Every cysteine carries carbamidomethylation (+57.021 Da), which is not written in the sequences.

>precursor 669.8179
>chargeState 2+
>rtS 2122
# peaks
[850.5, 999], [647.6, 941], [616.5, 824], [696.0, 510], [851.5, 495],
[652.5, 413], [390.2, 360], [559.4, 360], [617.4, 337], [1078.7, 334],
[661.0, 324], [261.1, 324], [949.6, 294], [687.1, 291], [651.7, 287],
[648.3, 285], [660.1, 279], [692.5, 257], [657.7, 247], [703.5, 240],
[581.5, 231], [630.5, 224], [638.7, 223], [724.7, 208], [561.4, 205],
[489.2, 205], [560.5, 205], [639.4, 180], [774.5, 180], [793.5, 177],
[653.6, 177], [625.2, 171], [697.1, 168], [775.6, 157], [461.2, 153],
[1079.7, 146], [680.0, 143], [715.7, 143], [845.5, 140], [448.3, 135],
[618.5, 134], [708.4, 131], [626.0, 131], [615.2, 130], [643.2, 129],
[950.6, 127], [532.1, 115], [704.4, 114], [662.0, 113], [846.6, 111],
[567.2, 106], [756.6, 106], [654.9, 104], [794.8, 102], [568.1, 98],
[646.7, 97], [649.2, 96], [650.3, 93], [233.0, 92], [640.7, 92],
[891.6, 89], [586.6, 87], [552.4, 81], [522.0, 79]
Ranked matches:
1) MEEVGTMLDVSK, confident
PTMs: none; Formula: C55H95N13O21S2; Calculated monoisotopic mass: 1337.6207 Da; Explained intensity: 32%; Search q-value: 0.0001; Precursor neutral mass: 1337.621 Da
Explained peaks: b2 261.1, b3 390.2, y4 448.3, a4 461.2, b4 489.2, y5 561.4, parent-H2O++ 661.0, y6 692.5, y7 793.5, y8 850.5, y8 M+1 851.5, b8 891.6, y9 949.6, y9 M+1 950.6, y10 1078.7, y10 M+1 1079.7

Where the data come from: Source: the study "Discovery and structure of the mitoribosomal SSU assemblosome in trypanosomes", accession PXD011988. The sample was prepared from Trypanosoma brucei brucei TREU927. Digestion was done with trypsin. Tandem mass spectra were obtained on LTQ Orbitrap Elite. Low-resolution MS/MS; allow 0.5 m/z on fragment masses.